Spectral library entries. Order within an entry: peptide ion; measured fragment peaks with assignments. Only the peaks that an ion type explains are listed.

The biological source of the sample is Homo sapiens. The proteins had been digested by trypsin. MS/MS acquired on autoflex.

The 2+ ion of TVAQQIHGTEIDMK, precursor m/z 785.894
278.150 39 y2
393.177 23 y3
506.258 31 y4
522.263 18 y9 2+
528.287 18 b5
641.304 22 y11-H2O 2+
641.354 42 b6
685.839 67 y12 2+
686.338 90 y12 2+ isotope
735.369 17 y13 2+
777.392 22 p-NH3 2+
778.403 31 b7
793.367 61 y7
930.434 100 y8
1043.515 51 y9
1293.634 25 b12
1370.660 17 y12
Assignment confidence: high, 99%

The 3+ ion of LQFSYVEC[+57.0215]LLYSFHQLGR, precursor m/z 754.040
242.147 10 b2
389.149 12 VEC[+57.0215] internal
389.214 11 b3
398.168 12 FSY internal
504.249 15 y8 2+
610.340 26 y5
697.340 10 y11 2+
721.356 13 b6-NH3
757.414 14 y6
761.873 21 y12 2+
811.411 24 y13 2+
811.912 33 y13 2+ isotope
844.446 38 y7
892.935 10 y14 2+
936.459 84 y15 2+
1007.500 39 y8
1008.502 40 y8 isotope
1009.990 62 y16 2+
1010.490 100 y16 2+ isotope
1120.579 10 y9
Assignment confidence: high, 99%